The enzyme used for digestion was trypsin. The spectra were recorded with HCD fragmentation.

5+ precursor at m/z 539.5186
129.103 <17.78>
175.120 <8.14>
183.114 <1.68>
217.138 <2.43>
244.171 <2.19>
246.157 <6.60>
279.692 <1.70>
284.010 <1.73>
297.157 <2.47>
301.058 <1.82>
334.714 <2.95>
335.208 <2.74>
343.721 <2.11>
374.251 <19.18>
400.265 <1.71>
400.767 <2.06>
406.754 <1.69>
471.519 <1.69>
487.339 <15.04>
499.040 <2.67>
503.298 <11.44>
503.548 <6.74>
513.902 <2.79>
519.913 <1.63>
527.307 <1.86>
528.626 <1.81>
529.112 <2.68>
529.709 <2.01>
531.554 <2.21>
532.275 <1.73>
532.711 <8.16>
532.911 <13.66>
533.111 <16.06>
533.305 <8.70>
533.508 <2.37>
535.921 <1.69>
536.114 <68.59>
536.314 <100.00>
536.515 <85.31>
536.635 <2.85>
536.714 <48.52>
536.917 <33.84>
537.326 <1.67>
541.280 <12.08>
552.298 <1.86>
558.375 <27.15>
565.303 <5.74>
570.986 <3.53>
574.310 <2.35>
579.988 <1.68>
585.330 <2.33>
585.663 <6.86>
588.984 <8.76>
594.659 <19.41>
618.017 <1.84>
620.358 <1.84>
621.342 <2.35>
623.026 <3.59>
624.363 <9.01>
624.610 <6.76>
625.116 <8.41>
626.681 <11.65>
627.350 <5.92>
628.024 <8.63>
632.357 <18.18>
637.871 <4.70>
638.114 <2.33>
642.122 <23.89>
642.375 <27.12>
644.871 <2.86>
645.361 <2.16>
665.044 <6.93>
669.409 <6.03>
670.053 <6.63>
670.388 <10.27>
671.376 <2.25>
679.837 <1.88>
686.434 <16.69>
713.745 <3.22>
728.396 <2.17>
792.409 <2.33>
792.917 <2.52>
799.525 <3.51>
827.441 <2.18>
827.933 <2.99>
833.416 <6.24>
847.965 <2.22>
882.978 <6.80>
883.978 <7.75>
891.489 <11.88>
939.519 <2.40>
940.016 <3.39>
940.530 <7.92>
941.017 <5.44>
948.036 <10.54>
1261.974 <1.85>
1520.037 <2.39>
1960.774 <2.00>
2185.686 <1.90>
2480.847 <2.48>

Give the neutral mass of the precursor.
2692.557 Da [(m/z − 1.00728) × 5].

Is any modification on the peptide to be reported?
None to report.

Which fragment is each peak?
m/z 175.120: y1 +R
m/z 246.157: y2 +A
m/z 374.251: y3 +K
m/z 487.339: y4 +I
m/z 244.171: y4^2+
m/z 558.375: y5 +A
m/z 279.692: y5^2+
m/z 686.434: y6 +Q
m/z 343.721: y6^2+
m/z 799.525: y7 +L
m/z 400.265: y7^2+
m/z 585.330: y15^3+
m/z 628.024: y16^3+ +K
m/z 713.745: y18^3+ +EK
m/z 513.902: y22^5+
m/z 406.754: b7^2+
m/z 670.388: b11^2+
m/z 570.986: b14^3+ +QNE
m/z 891.489: b15^2+ +A
m/z 594.659: b15^3+
m/z 948.036: b16^2+ +L
m/z 632.357: b16^3+
m/z 670.053: b17^3+ +L
m/z 669.409: y6-NH3
m/z 335.208: y6-NH3^2+
m/z 183.114: b2-NH3
m/z 297.157: b3-NH3
m/z 882.978: b15-NH3^2+
m/z 939.519: b16-NH3^2+
m/z 535.921: p-H2O^5+
m/z 536.114: p-NH3^5+
m/z 536.314: p-NH3^5+ 13C
m/z 536.515: p-NH3^5+ 13C2
m/z 536.714: p-NH3^5+ 13C3
m/z 940.016: b16-NH3^2+ 13C

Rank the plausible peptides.
KANLKEKKERNQNEALLQAIKAR
Posterior probability: 99%